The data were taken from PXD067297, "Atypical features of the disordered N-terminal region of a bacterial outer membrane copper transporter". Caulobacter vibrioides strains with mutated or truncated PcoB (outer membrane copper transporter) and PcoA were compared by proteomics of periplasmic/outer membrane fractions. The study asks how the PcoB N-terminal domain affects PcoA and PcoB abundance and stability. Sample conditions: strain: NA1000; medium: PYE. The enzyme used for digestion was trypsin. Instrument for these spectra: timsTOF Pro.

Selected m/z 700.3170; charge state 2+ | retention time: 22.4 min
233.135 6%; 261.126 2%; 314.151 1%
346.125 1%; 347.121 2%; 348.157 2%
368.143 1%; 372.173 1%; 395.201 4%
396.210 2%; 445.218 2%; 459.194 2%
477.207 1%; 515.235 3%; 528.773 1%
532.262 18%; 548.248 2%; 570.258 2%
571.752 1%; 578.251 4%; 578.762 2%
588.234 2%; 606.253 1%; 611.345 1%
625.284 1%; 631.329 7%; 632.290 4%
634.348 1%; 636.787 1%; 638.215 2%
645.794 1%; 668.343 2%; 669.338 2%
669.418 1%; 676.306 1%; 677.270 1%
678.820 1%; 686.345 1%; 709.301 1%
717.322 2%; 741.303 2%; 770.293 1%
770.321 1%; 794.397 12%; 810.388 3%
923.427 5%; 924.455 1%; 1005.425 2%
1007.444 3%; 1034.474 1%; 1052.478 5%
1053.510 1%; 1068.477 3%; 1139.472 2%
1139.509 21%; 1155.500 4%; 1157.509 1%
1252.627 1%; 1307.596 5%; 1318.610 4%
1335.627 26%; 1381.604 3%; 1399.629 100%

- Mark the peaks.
  a2+ 233.135, b2+ 261.126, int(SEE) 346.125, b3+ 348.157, y3+ 395.201, b4-H2O+ 459.194, b4+ 477.207, y4-NH3+ 515.235, y4+ 532.262, y9++ 570.258, a5+ 578.251, b5-H2O+ 588.234, b5+ 606.253, y5+ 631.329, y6+ 794.397, y7+ 923.427, b8+ 1005.425, y8-H2O+ 1034.474, y8+ 1052.478, y9+ 1139.509, parent+ 1399.629

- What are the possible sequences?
  M[Oxidation]ISEEYVHYGR (prob. 0.99)

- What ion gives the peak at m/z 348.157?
  The ion observed at m/z 348.157 is b3+. It represents the first 3 residues (MIS), charge 1+.

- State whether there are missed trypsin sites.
  Count: 0.

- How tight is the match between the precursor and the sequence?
  Theory gives m/z 700.3192; the error is then -3.1 ppm.

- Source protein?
  TonB-dependent receptor (CCNA_00451, A0A0H3C3S0), residues 993 to 1003.